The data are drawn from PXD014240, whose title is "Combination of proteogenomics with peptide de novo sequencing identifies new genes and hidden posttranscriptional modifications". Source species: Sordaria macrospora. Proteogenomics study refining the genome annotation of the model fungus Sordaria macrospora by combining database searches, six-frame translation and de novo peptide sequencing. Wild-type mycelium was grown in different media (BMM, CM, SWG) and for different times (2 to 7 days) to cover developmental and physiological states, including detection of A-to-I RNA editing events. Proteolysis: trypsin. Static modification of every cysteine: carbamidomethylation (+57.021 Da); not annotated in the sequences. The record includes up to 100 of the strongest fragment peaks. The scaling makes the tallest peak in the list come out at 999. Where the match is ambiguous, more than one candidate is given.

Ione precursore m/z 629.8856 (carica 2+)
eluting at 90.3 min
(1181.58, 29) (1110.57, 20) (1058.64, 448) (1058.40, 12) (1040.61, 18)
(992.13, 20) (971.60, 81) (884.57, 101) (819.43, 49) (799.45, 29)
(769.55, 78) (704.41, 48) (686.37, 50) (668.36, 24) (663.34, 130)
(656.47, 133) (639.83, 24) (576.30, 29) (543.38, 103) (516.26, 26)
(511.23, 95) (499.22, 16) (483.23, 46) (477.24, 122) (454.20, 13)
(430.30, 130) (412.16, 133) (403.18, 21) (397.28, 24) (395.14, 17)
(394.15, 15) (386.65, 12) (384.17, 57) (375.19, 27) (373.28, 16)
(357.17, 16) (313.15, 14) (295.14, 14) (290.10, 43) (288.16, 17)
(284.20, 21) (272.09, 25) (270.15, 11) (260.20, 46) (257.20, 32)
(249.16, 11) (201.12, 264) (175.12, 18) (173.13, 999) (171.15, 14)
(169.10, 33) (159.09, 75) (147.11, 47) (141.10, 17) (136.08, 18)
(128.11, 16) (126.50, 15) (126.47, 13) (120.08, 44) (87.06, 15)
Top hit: SISSDILLGLLK (99%)
Modified residues: none
Calculated monoisotopic mass: 1257.7544 Da
Precursor error: +1.8 ppm
Intensity explained: 66%
Bonds covered: 10 of 11
From protein: RNA helicase (SMACR_06726, A0A8S8ZT59)
Observed mass: 1257.757 Da
Residues the ladder does not order: S1-I2
Assignments:
  147.11 y1
  260.20 y2
  373.28 y3
  430.30 y4
  543.38 y5
  656.47 y6
  769.55 y7
  884.57 y8
  971.60 y9
  1058.64 y10
  201.12 b2
  288.16 b3
  375.19 b4
  1040.61 y10-H2O
  270.15 b3-H2O
  357.17 b4-H2O
  173.13 a2
  272.09 int(SSD-H2O)
  284.20 int(LLG)
  290.10 int(SSD)
  397.28 int(ILLG)
  403.18 int(ISSD)